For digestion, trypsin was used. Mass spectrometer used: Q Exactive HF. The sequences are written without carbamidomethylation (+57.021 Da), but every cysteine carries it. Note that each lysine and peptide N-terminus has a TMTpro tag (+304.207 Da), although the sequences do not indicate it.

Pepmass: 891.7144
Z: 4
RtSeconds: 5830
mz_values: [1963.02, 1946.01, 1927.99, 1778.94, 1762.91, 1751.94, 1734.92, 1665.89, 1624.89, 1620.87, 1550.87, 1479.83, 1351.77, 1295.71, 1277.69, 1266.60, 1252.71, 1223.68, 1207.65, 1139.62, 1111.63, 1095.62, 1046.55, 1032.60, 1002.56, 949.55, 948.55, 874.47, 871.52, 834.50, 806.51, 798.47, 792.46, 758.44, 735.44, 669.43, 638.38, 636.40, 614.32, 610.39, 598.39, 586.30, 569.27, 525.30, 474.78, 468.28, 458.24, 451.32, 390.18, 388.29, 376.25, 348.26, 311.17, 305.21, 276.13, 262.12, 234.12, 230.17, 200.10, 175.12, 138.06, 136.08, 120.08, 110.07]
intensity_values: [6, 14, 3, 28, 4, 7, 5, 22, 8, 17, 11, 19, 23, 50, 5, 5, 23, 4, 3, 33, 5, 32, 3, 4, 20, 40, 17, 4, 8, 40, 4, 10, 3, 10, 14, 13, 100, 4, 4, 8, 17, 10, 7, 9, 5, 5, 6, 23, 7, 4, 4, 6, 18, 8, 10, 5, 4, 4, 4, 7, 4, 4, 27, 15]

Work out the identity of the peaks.
110.07	imm. H
120.08	imm. F
305.21	whole tag
451.32	y1
598.39	y2
669.43	y3
758.44	b5
798.47	y4
871.52	b6
1002.56	b7
1111.63	a8
1139.62	b8
1252.71	b9
1351.77	b10
1479.83	b11
1550.87	b12
1665.89	b13
1762.91	b14-NH3
1946.01	b16-H2O

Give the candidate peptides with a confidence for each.
GPALDLMHIVQADNPSISAEECLEAFK [0.99]